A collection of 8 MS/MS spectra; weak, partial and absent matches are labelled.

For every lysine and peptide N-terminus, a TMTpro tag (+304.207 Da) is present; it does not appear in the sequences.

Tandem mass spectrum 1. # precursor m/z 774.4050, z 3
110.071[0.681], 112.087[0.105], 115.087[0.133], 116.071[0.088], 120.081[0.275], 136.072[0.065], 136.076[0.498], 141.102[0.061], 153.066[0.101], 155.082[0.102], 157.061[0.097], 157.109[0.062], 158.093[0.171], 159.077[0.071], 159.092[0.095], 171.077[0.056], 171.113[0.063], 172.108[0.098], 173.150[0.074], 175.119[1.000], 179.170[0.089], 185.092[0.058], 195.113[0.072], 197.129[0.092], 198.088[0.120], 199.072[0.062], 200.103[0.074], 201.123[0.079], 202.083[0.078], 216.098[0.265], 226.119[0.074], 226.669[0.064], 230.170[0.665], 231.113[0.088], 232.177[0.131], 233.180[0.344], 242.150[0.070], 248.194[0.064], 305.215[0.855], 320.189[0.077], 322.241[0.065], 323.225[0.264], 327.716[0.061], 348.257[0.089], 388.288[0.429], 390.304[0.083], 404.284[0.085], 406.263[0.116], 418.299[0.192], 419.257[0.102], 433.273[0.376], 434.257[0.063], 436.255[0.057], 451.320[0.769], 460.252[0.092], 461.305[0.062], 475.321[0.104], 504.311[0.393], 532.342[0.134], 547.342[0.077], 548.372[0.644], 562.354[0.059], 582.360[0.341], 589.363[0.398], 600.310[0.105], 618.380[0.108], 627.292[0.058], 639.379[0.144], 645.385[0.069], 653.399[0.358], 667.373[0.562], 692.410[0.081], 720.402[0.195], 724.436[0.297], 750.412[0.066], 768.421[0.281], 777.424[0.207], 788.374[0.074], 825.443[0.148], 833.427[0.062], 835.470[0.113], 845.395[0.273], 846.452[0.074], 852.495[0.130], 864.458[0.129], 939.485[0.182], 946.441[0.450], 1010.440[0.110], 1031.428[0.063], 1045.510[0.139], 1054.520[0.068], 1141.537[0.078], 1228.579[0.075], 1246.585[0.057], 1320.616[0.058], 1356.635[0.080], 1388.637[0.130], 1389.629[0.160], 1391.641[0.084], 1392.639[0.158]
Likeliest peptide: QAYTGNN(deam)SSQIQAAMK, probability 0.98
Molecular formula: C86[13C]14H163N23[15N]4O33S
Theoretical neutral mass: 2320.1978 Da
Bonds covered: 15 of 15
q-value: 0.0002
Protein match: Mitochondrial import receptor subunit TOM70 (TOMM70, O94826)
Taxon: Homo sapiens
Order not fixed by the main ion series: none
Peak assignments:
- whole tag, 305.215
- y1, 451.320
- b3, 667.373
- Imm-Y, 136.076
- b2, 504.311
- b1, 433.273
- y3, 653.399
- y2, 582.360
- y4, 724.436
- b4, 768.421
- b6, 939.485
- b5, 825.443
- a3, 639.379
- y5, 852.495
- y5-17, 835.470
- b10, 1356.635
- b8, 1141.537
- b9, 1228.579
- b7, 1054.520
- b4-18, 750.412

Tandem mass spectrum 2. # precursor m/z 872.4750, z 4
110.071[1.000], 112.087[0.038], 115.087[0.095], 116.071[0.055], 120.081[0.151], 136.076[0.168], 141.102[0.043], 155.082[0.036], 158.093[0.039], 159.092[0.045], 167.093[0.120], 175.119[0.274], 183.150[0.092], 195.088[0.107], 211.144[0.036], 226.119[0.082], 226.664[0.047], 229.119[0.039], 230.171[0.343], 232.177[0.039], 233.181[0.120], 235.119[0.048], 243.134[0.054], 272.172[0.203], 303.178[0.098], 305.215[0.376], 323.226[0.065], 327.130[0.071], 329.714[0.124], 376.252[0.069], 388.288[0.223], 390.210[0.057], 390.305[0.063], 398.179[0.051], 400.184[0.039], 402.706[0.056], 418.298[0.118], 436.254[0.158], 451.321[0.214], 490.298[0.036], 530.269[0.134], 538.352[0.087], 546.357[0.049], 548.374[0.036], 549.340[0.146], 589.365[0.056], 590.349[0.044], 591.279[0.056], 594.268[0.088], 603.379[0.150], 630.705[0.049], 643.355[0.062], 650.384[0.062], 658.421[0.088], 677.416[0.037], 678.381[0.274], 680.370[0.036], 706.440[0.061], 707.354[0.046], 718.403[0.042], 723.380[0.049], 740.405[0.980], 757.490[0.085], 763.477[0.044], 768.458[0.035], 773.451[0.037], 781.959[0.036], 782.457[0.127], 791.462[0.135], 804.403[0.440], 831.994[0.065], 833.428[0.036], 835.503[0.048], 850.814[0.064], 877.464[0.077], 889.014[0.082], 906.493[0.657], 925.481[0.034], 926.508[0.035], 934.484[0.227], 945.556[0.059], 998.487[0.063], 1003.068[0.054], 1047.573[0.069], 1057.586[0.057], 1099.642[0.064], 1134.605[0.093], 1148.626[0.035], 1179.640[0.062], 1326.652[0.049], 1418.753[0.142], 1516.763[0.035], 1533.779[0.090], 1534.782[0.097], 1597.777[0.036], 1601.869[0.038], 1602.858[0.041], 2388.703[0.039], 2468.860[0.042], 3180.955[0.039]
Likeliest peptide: MLEIDPQKVNIN(deam)GGAVSLGHPIGM(ox)SGAR, probability 0.85
Molecular formula: C138[13C]14H254N38[15N]4O46S2
Theoretical neutral mass: 3485.8620 Da
Bonds covered: 17 of 27
Protein match: Acetyl-CoA acetyltransferase, mitochondrial (ACAT1, P24752)
Taxon: Homo sapiens
Order not fixed by the main ion series: P6-K8, G13-L18, G19-H20, G23-M24, G26-A27
Peak assignments:
- Imm-H, 110.071
- y8-64, 740.405
- b5, 906.493
- y8, 804.403
- whole tag, 305.215
- b3, 678.381
- y1, 175.119
- y10-64, 934.484
- b1, 436.254
- b2, 549.340
- y16-64, 1418.753
- b4, 791.462
- y6-64, 530.269
- b8^2, 782.457
- y3, 303.178
- y17-64 13C, 1534.782
- y12-64, 1134.605
- y17-64, 1533.779
- y6, 594.268
- PQK internal, 658.421
- PQKV internal, 757.490
- b10^2, 889.014
- y9-64, 877.464
- y11-64, 1047.573
- b9^2, 831.994
- y10, 998.487
- a3, 650.384
- y7-64, 643.355
- b11^2, 945.556
- y4, 390.210
- y8^2, 402.706
- b12^2, 1003.068
- y7, 707.354
- a4, 763.477
- NIN(deam)G internal, 400.184
- y1-17, 158.093
- Imm-R-17, 112.087
- b4-18, 773.451
- y17, 1597.777

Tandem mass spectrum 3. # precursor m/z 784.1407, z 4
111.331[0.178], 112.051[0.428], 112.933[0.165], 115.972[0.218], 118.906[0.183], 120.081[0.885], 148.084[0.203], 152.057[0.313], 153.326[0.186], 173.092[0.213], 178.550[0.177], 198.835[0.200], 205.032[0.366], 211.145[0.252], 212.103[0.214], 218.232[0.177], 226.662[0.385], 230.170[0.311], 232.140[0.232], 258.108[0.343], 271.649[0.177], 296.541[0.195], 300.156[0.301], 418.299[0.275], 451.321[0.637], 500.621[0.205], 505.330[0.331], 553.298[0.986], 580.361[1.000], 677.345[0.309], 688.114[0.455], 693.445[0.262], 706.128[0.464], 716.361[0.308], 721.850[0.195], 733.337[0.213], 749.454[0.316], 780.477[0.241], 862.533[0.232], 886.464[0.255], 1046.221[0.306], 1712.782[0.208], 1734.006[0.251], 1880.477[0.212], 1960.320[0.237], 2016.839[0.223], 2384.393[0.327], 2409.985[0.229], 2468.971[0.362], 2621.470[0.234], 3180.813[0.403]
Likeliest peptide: LC(diox)YVALDFEQEMATAASSSSLEK, probability 0.40
Peak assignments:
- y2, 580.361
- b2, 553.298
- Imm-F, 120.081
- y1, 451.321
- b3, 716.361
- ALD internal, 300.156
- b1, 418.299
- y3, 693.445
- b5, 886.464
- y4, 780.477

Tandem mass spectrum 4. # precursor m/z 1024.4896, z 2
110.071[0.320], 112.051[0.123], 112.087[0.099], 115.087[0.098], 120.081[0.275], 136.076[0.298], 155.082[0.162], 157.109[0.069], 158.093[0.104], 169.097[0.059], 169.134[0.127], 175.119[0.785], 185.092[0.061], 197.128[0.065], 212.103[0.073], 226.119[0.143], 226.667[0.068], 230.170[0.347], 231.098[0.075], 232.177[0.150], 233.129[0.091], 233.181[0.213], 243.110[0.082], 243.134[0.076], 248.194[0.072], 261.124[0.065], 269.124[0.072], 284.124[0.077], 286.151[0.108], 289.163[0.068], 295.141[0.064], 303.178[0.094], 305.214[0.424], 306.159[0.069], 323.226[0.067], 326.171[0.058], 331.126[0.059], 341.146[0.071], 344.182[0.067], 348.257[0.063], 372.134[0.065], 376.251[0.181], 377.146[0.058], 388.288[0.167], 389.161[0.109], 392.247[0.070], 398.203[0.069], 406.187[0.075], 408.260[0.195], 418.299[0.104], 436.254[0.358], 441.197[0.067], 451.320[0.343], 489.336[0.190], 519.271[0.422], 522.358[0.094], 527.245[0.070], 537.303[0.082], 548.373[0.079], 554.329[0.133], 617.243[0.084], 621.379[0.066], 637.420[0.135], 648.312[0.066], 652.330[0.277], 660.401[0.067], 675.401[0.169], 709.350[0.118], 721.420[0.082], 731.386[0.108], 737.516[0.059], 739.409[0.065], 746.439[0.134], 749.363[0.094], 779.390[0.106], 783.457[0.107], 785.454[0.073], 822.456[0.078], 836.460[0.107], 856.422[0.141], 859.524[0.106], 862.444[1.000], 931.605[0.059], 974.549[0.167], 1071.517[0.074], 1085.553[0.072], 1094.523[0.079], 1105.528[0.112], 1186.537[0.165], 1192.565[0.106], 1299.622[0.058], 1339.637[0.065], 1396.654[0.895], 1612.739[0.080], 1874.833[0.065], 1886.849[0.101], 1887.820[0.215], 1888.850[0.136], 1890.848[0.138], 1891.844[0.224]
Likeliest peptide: MTN(deam)GFSGADLTEICQR, probability 0.99
Molecular formula: C79[13C]7H139N21[15N]2O30S2
Theoretical neutral mass: 2046.9675 Da
Bonds covered: 14 of 15
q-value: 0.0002
Protein match: Transitional endoplasmic reticulum ATPase (VCP, P55072)
Taxon: Homo sapiens
Order not fixed by the main ion series: G7-A8
Peak assignments:
- y7, 862.444
- y13, 1396.654
- y1, 175.119
- whole tag, 305.214
- y4, 519.271
- b1, 436.254
- b3, 652.330
- Imm-F, 120.081
- a1, 408.260
- b9, 1186.537
- b5, 856.422
- b4, 709.350
- y10, 1105.528
- y3-17, 389.161
- y2-17, 286.151
- y11, 1192.565
- y1-17, 158.093
- Imm-R-17, 112.087
- y6, 749.363
- y2, 303.178
- b2, 537.303
- y15, 1612.739
- EI internal, 243.134
- y3, 406.187
- TE internal, 231.098
- b8, 1071.517
- y1-18, 157.109
- LTE internal, 344.182
- y5, 648.312
- y12, 1339.637
- SGAD internal, 331.126
- LTE-18 internal, 326.171
- b10, 1299.622

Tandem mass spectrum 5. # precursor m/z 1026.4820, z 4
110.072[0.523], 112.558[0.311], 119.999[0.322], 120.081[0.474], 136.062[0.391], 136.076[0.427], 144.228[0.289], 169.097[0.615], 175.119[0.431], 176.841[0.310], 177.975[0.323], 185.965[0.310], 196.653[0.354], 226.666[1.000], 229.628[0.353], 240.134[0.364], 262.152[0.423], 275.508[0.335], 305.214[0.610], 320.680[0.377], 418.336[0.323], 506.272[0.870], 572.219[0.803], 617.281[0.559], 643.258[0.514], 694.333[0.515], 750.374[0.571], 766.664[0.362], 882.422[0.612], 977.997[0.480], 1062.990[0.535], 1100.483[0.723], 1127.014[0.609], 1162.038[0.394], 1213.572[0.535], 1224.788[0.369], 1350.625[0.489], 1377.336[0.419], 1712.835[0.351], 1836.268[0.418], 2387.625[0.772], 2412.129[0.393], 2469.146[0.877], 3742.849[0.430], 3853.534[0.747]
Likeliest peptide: GSDWLGDQ(deam)DAIHYMTEQAPAAVVELENYGMPFSR, probability 0.80
Peak assignments:
- y4, 506.272
- y9, 1100.483
- b13^2, 882.422
- whole tag, 305.214
- b17^2, 1127.014
- b4, 750.374
- b16^2, 1062.990
- y10, 1213.572
- Imm-H, 110.072
- y6, 694.333
- b10, 1350.625
- Imm-F, 120.081
- y1, 175.119
- Imm-Y, 136.076
- y2, 262.152
- y21-17^2, 1162.038
- APA internal, 240.134

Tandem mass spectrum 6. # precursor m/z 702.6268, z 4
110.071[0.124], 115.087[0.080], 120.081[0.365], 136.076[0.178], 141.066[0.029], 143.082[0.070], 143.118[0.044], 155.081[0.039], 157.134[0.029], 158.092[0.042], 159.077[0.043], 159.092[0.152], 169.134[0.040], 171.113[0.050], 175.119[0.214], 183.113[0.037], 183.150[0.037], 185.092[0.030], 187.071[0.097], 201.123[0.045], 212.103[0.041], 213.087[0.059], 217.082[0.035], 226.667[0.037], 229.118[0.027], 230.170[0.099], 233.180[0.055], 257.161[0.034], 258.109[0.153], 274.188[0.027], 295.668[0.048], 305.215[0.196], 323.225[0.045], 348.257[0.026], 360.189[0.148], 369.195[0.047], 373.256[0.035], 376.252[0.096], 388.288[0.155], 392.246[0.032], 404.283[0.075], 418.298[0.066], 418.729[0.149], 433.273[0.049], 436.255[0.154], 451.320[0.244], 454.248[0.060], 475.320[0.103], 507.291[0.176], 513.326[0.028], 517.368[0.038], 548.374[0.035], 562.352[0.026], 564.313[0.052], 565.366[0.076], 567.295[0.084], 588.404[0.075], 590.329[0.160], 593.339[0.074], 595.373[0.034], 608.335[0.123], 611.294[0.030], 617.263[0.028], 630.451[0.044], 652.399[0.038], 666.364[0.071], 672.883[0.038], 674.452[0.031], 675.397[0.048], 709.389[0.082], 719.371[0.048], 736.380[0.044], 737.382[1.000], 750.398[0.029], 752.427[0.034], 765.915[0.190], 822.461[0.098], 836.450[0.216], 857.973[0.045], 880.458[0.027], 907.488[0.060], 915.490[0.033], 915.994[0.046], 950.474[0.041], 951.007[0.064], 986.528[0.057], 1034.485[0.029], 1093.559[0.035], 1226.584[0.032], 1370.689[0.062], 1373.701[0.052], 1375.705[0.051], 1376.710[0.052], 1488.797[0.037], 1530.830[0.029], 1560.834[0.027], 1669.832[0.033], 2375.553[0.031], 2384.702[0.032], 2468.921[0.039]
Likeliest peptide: MATEVAADALGEEW(kyn)KGYVVR, probability 0.85
Molecular formula: C112[13C]14H201N27[15N]4O38S
Theoretical neutral mass: 2806.4821 Da
Bonds covered: 16 of 19
Protein match: Small ribosomal subunit protein eS6 (RPS6, P62753)
Taxon: Homo sapiens
Order not fixed by the main ion series: G11-E12, E13-W14, G16-Y17
Peak assignments:
- b4, 737.382
- b5, 836.450
- y1, 175.119
- whole tag, 305.215
- y10^2, 765.915
- Imm-Y, 136.076
- b2, 507.291
- b3-18, 590.329
- b1, 436.255
- AAD internal, 258.109
- Imm-W, 159.092
- b3, 608.335
- y11^2, 822.461
- AD internal, 187.071
- a4, 709.389
- AA-28 internal, 115.087
- y5, 593.339
- AA internal, 143.082
- y14^2, 951.007
- b6, 907.488
- y15^2, 986.528
- VA internal, 171.113
- b4-18, 719.371
- y13^2 13C, 915.994
- y12^2, 857.973
- EV-28 internal, 201.123
- VA-28 internal, 143.118
- AD-28 internal, 159.077
- y1-17, 158.092
- y8^2, 672.883
- b8, 1093.559
- y3, 373.256
- y2-17, 257.161
- EW(kyn)K internal, 752.427
- y13^2, 915.490
- y10, 1530.830
- y6^2, 513.326
- y2, 274.188
- EV internal, 229.118

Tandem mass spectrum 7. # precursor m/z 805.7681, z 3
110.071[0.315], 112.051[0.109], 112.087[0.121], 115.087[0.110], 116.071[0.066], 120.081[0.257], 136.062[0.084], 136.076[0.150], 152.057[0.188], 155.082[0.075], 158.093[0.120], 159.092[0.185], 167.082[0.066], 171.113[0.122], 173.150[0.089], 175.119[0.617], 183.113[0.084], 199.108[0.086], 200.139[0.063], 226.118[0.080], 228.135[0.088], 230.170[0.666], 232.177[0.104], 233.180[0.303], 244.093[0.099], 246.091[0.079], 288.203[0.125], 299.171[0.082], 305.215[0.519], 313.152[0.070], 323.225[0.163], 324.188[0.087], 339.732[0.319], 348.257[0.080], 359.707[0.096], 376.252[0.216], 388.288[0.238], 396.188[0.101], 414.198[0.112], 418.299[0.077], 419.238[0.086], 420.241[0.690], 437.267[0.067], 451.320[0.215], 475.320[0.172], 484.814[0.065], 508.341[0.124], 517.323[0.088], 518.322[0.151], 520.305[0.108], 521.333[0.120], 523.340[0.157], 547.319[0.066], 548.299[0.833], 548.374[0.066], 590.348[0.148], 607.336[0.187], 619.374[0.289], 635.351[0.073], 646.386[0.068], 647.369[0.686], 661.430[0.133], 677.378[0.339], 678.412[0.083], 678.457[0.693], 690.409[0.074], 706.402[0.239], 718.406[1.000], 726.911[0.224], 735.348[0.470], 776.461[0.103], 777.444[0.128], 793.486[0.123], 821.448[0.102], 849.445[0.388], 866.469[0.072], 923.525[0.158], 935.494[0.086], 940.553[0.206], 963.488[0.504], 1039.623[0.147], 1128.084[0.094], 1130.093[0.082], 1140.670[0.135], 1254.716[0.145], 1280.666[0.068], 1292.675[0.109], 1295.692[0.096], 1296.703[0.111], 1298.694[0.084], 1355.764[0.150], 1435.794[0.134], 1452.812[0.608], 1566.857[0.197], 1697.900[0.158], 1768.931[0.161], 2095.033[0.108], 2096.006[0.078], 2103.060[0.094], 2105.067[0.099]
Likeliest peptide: N(deam)QVAMNPTNTVFDAKR, probability 0.99
Molecular formula: C92[13C]14H173N25[15N]4O32S
Theoretical neutral mass: 2414.2873 Da
Bonds covered: 14 of 15
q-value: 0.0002
Protein match: Heat shock cognate 71 kDa protein (HSPA8, P11142)
Taxon: Homo sapiens
Order not fixed by the main ion series: A14-K15
Peak assignments:
- b4, 718.406
- b2, 548.299
- y3, 678.457
- b1, 420.241
- b3, 647.369
- y1, 175.119
- y10, 1452.812
- whole tag, 305.215
- b6, 963.488
- b5, 849.445
- y3^2, 339.732
- a3, 619.374
- Imm-F, 120.081
- y10^2, 726.911
- y5, 940.553
- y11, 1566.857
- y13, 1768.931
- y12, 1697.900
- y5-17, 923.525
- y9, 1355.764
- y6, 1039.623
- y8, 1254.716
- y7, 1140.670
- y10-17, 1435.794
- y3-17, 661.430
- y4, 793.486
- VA internal, 171.113
- Imm-R-17, 112.087
- y1-17, 158.093
- PTNT internal, 414.198
- y4-17, 776.461
- a5, 821.448
- QV internal, 228.135
- PT internal, 199.108
- a6, 935.494
- QVA internal, 299.171
- MN internal, 246.091
- a4, 690.409
- NPT internal, 313.152
- QV-28 internal, 200.139

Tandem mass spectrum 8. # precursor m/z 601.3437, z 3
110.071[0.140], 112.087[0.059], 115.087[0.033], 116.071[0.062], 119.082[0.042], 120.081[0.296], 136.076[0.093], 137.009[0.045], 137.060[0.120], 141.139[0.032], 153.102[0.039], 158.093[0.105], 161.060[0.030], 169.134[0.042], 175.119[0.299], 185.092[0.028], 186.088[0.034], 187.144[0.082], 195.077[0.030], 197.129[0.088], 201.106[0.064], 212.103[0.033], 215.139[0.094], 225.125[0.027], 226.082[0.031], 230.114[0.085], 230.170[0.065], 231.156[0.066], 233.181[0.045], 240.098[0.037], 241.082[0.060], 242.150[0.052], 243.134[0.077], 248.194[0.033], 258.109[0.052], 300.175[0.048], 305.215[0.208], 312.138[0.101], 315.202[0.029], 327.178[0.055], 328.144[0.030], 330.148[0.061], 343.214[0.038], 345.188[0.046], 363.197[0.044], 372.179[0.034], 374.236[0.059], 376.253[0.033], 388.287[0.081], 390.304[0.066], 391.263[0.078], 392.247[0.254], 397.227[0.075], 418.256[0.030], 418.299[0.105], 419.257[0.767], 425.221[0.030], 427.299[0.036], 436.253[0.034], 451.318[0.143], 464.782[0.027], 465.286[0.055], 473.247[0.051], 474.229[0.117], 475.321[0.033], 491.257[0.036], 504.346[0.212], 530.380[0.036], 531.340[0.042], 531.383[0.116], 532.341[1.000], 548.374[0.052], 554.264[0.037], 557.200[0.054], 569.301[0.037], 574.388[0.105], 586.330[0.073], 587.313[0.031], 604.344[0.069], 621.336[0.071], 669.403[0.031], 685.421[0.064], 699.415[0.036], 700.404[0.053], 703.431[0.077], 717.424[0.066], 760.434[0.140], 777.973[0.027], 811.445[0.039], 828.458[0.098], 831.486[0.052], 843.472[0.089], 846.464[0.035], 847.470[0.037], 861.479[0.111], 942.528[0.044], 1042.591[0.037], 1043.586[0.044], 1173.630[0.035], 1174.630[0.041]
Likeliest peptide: NIPMTLE(-h2o)LLQSTR, probability 0.50; alternatively NIPMT(-h2o)LELLQSTR, probability 0.35
Protein match: Transcription elongation factor A protein 1 (TCEA1, P23193)
Taxon: Homo sapiens
Peak assignments, taking the likeliest candidate:
- b2, 532.341
- b1, 419.257
- y1, 175.119
- a2, 504.346
- whole tag, 305.215
- b4, 760.434
- y4-17, 474.229
- b5, 861.479
- y1-17, 158.093
- PMT-18 internal, 312.138
- y7, 828.458
- TL internal, 215.139
- b5-18, 843.472
- LE(-h2o)-28 internal, 197.129
- TL-28 internal, 187.144
- a1, 391.263
- y5-18, 586.330
- y5, 604.344
- y6, 717.424
- PMT internal, 330.148
- Imm-R-17, 112.087
- y6-17, 700.404
- LQ internal, 242.150
- y4-18, 473.247
- y3-18, 345.188
- y3, 363.197
- y9 13C, 1043.586
- y10 13C, 1174.630
- PMTLE(-h2o) internal, 554.264
- y9, 1042.591
- y6-18, 699.415
- y4, 491.257
- y10, 1173.630
- y10^2, 587.313
- LE(-h2o) internal, 225.125

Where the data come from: Species sampled: Homo sapiens. The sample: strain: LNCaP; material: nuclear lysate. Digestion protease: trypsin. Instrument: Orbitrap Exploris 480 (fragmentation by HCD).